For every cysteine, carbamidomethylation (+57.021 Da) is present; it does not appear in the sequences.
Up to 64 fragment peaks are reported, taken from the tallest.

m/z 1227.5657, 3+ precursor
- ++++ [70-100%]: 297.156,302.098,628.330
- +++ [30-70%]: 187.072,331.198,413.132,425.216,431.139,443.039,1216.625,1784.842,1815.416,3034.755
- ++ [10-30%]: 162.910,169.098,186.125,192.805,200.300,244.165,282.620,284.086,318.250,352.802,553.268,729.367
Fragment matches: y2 (244.165), y3 (331.198), y6 (628.330), y7 (729.367), y11 (1216.625), b2 (187.072), b4 (431.139), b4-H2O (413.132), internal-GED-H2O (284.086), internal-PAQ (297.156), internal-GED (302.098), internal-PAQQ (425.216), internal-PAQQQ (553.268)
Top hit: [Acetyl]-SGEDAPAQQQNAEEQKQQQQAQEETKTPAESPK, probability 0.55
Observed mass: 3679.675 Da

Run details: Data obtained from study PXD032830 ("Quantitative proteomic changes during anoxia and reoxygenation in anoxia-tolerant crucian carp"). Proteins were proteolysed with trypsin. The instrument in this experiment was Q Exactive.